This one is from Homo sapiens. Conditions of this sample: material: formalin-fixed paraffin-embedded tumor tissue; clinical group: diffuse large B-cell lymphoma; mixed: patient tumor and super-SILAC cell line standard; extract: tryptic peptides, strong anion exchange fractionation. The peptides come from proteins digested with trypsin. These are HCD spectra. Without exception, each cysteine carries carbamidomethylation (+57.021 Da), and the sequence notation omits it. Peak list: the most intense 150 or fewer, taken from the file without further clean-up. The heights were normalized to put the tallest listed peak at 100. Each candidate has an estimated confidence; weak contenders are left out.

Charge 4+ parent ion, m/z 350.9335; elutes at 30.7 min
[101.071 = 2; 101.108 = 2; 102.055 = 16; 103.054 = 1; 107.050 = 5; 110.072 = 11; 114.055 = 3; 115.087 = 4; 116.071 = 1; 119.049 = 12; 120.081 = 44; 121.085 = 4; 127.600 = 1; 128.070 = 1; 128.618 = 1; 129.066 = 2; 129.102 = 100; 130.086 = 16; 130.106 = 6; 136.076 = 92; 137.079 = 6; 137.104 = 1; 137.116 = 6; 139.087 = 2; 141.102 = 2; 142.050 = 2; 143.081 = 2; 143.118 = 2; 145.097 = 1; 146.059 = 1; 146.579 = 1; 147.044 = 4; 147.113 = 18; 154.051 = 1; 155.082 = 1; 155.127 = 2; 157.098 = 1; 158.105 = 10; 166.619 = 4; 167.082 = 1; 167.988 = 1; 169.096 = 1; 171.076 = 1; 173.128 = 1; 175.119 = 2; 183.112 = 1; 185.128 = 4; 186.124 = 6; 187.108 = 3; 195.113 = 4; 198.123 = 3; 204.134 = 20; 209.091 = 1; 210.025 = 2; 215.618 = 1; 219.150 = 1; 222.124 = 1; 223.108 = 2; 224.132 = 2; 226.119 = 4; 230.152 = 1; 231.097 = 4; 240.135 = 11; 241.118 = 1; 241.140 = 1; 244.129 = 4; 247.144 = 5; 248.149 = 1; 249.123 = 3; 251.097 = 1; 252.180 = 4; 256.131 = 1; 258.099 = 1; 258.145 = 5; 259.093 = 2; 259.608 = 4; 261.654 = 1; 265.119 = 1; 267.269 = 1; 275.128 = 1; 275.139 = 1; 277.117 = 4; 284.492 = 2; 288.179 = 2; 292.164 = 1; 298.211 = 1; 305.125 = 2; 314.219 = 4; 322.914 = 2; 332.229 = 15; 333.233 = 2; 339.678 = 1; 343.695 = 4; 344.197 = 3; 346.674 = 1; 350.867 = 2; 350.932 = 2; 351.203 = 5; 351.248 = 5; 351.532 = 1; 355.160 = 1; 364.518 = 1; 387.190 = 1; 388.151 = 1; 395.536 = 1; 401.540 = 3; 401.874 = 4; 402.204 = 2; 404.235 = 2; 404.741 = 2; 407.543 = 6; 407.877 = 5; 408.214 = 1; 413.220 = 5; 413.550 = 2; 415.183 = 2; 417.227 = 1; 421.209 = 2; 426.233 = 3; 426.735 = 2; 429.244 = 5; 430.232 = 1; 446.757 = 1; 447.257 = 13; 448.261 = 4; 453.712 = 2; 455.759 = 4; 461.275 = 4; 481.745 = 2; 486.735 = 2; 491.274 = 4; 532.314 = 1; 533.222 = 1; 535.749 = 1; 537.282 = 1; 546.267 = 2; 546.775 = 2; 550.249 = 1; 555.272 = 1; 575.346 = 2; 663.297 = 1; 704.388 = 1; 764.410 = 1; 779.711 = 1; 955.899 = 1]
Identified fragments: 147.11 y1 +K; 204.13 y2 +G; 332.23 y3 +K; 166.62 y3²⁺; 447.26 y4 +N(+0.98); 224.13 y4²⁺; 575.35 y5 +K; 288.18 y5²⁺; 704.39 y6 +E; 426.23 y7²⁺ +F; 284.49 y7³⁺; 555.27 y9²⁺ +EE; 413.22 y10³⁺ +K; 292.16 b2 +YK; 421.21 b3 +E; 550.25 b4 +E; 129.10 y1-H2O; 130.09 y1-NH3; 186.12 y2-H2O; 187.11 y2-NH3; 314.22 y3-H2O; 158.11 y3-NH3²⁺; 429.24 y4-H2O; 430.23 y4-NH3; 215.62 y4-NH3²⁺; 343.70 y6-H2O²⁺; 417.23 y7-H2O²⁺; 481.75 y8-H2O²⁺; 546.27 y9-H2O²⁺; 275.14 b2-NH3; 533.22 b4-NH3; 346.67 precursor-NH3⁴⁺; 350.93 precursor⁴⁺; 230.15 KE-CO internal; 231.10 EE-CO internal; 240.14 KE-H2O internal; 244.13 KN(+0.98) internal; 249.12 EF-CO internal; 258.15 KE internal; 259.09 EE internal; 277.12 EF internal; 387.19 KEE internal; 101.11 imm. K; 102.06 imm. E; 120.08 imm. F; 136.08 imm. Y; 121.09 imm. F+i; 130.11 y1-H2O+i; 137.08 imm. Y+i; 241.14 KE-H2O internal+i; 333.23 y3+i; 344.20 y6-H2O²⁺+i; 413.55 y10³⁺+i; 426.74 y7²⁺+i; 448.26 y4+i
Possible identities:
* YKEEFEKN(+0.98)KGK (almost certain)
Modifications: deamidation on N8 | Calculated mass: 1399.6983 Da | Precursor mass error: +4.7 ppm | Intensity explained: 70% | Bonds covered: 10 of 10